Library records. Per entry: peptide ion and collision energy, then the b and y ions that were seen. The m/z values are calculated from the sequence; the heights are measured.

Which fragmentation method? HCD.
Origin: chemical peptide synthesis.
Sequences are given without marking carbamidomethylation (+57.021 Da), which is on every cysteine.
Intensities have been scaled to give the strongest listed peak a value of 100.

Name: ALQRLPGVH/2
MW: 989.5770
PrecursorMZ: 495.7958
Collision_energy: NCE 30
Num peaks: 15
156.077 100 y1
185.128 4 b2
255.145 6 y2
312.167 2 y3
403.735 6 y7 2+
409.219 18 y4
460.277 8 y8 2+
469.288 8 b4
522.303 3 y5
582.372 15 b5
678.405 4 y6
679.425 4 b6
736.446 14 b7
806.463 11 y7
835.515 71 b8

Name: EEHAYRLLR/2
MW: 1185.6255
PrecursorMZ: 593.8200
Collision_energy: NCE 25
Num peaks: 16
175.119 43 y1
259.092 2 b2
288.203 3 y2
396.151 8 b3
396.248 3 y6 2+
401.287 5 y3
464.777 100 y7 2+
467.188 5 b4
506.764 3 b8 2+
529.299 61 y8 2+
557.388 2 y4
630.252 2 b5
786.353 7 b6
791.489 4 y6
899.437 3 b7
1012.521 33 b8

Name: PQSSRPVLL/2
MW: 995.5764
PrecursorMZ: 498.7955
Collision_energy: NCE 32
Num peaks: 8
132.102 14 y1
245.186 20 y2
278.646 3 b5 2+
327.172 7 b6 2+
433.248 2 b8 2+
556.284 18 b5
752.405 100 b7
865.489 24 b8

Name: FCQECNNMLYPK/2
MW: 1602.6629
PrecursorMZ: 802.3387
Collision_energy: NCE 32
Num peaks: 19
147.113 18 y1
244.166 100 y2
308.106 30 b2
407.229 41 y3
436.165 6 b3
440.223 1 y7 2+
520.313 6 y4
565.208 3 b4
651.353 5 y5
728.805 2 y11 2+
765.396 5 y6
839.281 1 b6
879.439 7 y7
953.324 3 b7
1039.470 13 y8
1084.365 2 b8
1168.513 12 y9
1197.449 2 b9
1296.571 9 y10

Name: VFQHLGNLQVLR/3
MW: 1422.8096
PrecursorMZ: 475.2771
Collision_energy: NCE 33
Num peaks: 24
175.119 47 y1
194.139 1 y3 2+
247.144 12 b2
288.203 34 y2
314.711 3 y5 2+
375.203 3 b3
387.271 100 y3
398.709 6 b7 2+
455.251 4 b8 2+
512.262 12 b4
515.330 87 y4
525.314 53 y9 2+
589.344 3 y10 2+
625.346 13 b5
628.414 20 y5
662.878 22 y11 2+
682.367 8 b6
742.457 9 y6
796.410 41 b7
799.478 71 y7
909.494 11 b8
912.562 53 y8
1037.553 3 b9
1049.621 19 y9

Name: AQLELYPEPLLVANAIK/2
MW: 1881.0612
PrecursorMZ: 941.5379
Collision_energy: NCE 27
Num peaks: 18
200.103 16 b2
313.187 10 b3
442.230 16 b4
445.277 2 y4
516.314 5 y5
555.314 17 b5
582.853 3 y11 2+
615.382 3 y6
664.385 3 y12 2+
718.377 19 b6
728.466 1 y7
938.603 9 y9
1067.646 2 y10
1164.699 100 y11
1327.762 28 y12
1440.846 9 y13
1569.889 4 y14
1682.973 2 y15

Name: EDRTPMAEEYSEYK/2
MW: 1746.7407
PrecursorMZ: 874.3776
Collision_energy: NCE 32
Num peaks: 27
147.113 44 y1
310.176 100 y2
401.178 19 b3
439.219 11 y3
465.703 5 b8 2+
502.226 12 b4
526.251 23 y4
530.224 19 b9 2+
611.756 5 b10 2+
623.768 2 y10 2+
655.272 9 b11 2+
689.314 16 y5
730.319 16 b6
752.343 32 y12 2+
801.356 19 b7
809.856 19 y13 2+
818.357 12 y6
930.399 30 b8
947.399 7 y7
1018.436 6 y8
1059.441 55 b9
1222.505 19 b10
1246.530 16 y10
1309.536 18 b11
1347.577 5 y11
1438.579 74 b12
1601.642 12 b13

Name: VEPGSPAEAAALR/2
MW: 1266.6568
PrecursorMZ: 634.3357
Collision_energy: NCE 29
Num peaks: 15
175.119 1 y1
229.118 8 b2
359.240 1 y3
399.727 12 y8 2+
430.277 3 y4
443.243 6 y9 2+
470.225 1 b5
501.314 5 y5
520.280 100 y11 2+
630.357 7 y6
701.394 4 y7
798.447 31 y8
885.479 6 y9
942.500 10 y10
1039.553 22 y11

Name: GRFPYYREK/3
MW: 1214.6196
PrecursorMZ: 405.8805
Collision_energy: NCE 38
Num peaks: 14
147.113 3 y1
214.130 74 b2
276.155 4 y2
298.164 2 y4 2+
361.198 100 b3
428.222 1 y6 2+
432.257 10 y3
458.251 2 b4
470.743 2 b7 2+
595.320 37 y4
621.314 7 b5
758.383 17 y5
784.378 2 b6
855.436 2 y6